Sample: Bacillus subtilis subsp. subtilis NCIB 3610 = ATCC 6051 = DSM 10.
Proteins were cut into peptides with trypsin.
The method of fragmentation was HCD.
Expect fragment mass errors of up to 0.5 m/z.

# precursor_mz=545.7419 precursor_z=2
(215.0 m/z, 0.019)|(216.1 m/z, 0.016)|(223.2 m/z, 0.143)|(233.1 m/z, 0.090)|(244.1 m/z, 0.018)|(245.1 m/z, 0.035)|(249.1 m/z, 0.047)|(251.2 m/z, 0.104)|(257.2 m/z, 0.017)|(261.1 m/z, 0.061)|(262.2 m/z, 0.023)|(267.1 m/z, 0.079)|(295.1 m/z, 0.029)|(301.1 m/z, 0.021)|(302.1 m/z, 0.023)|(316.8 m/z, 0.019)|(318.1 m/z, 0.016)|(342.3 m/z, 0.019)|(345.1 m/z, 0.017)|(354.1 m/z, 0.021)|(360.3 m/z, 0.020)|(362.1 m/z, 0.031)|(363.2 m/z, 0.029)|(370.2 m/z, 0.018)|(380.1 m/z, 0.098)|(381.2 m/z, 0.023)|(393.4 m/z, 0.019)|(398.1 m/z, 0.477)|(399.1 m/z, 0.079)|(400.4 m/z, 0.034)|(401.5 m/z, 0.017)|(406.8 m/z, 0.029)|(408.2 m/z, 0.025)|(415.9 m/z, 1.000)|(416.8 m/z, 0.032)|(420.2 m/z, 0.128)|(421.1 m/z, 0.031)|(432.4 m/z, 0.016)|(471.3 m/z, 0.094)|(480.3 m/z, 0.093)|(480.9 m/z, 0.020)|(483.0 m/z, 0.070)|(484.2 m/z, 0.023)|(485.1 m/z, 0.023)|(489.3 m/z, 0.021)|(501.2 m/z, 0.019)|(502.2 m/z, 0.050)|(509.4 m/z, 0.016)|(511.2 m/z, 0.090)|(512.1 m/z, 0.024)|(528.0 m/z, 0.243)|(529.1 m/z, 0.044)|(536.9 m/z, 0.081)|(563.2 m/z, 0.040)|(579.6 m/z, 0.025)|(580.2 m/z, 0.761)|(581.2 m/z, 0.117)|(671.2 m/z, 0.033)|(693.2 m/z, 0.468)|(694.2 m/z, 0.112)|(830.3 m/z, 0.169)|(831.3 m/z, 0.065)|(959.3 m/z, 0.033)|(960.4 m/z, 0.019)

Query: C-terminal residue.
That is arginine (R).

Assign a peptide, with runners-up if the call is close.
1) MEHIC[Carbamidomethyl]GTSR 0.99

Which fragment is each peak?
363.2 y3, 420.2 y4, 580.2 y5, 693.2 y6, 830.3 y7, 415.9 y7++, 959.3 y8, 480.3 y8++, 261.1 b2, 398.1 b3, 511.2 b4, 671.2 b5, 245.1 y2-NH3, 563.2 y5-NH3, 471.3 y8-H2O++, 380.1 b3-H2O, 233.1 a2, 536.9 parent-H2O++, 381.2 b3-H2O isotope, 399.1 b3 isotope, 421.1 y4 isotope, 512.1 b4 isotope, 581.2 y5 isotope, 694.2 y6 isotope, 831.3 y7 isotope, 960.4 y8 isotope

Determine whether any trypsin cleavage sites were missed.
The peptide contains none.

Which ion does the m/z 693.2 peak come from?
Ion: y6. m/z: 693.2. Corresponds to the last 6 residues (ICGTSR), charge 1+.

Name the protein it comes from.
Putative HMP/thiamine-binding protein YkoF (ykoF, O34911), residues 1 to 9.